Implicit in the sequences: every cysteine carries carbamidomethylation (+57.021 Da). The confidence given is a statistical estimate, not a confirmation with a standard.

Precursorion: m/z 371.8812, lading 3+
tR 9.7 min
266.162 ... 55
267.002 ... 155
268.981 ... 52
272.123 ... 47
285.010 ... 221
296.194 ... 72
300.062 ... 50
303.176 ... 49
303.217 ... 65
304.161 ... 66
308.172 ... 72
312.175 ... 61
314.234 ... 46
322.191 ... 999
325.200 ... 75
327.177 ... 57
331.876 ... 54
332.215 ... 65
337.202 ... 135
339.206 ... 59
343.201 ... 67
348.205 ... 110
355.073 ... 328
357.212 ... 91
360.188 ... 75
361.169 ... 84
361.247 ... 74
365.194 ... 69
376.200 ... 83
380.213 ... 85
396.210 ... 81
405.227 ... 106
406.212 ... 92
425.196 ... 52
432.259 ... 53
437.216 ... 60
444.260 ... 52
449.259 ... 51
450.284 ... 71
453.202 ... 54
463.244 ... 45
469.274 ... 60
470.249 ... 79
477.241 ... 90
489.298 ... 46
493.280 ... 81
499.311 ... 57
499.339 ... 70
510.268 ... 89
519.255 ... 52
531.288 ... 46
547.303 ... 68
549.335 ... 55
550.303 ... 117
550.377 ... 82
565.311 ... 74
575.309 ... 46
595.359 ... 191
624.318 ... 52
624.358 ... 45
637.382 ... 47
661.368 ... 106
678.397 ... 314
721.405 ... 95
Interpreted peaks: 308.172 -> internal-VAH, 322.191 -> y2, 337.202 -> internal-AHK, 339.206 -> b7^2, 357.212 -> internal-KID, 365.194 -> internal-GVAH, 437.216 -> y3, 450.284 -> internal-AHKI, 470.249 -> b9^2, 493.280 -> y8^2, 547.303 -> b6-NH3, 550.303 -> y4, 661.368 -> y5-NH3, 678.397 -> y5
Rank 1: AGVAHKIDFR
Match confidence: 99%
Theoretical neutral mass: 1112.6091 Da | Precursor mass error: +11.4 ppm | Share of listed intensity explained: 37% | Bonds covered: 6 of 9 | Protein's organism: Hordeum vulgare | Measured neutral mass: 1112.622 Da

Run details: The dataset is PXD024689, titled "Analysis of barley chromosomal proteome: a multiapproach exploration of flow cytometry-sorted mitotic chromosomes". Organism of origin: Hordeum vulgare. Recorded for this sample: strain: Morex. Enzyme: trypsin. Spectra from maXis.